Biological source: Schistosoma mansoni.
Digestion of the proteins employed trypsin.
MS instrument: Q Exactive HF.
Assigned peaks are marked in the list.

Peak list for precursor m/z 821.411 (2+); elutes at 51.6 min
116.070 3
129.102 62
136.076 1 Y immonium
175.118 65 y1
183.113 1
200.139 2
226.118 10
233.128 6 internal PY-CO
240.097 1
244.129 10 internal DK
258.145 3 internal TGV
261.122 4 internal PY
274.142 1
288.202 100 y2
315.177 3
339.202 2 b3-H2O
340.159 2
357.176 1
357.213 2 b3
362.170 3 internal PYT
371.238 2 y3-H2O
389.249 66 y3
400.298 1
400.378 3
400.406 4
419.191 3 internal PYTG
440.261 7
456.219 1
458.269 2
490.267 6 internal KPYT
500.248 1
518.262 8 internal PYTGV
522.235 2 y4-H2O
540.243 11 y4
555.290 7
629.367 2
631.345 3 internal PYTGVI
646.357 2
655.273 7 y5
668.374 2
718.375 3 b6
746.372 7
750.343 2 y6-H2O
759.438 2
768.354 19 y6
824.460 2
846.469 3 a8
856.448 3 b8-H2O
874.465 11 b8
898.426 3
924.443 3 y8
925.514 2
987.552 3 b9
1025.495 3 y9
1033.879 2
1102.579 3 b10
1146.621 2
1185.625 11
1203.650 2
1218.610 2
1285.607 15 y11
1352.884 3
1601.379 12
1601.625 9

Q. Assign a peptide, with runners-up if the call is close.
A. LDKPYTGVIDC[+47.9847]TLR
Confidence: 90%

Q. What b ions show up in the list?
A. b3, b6, b8, b9 and b10.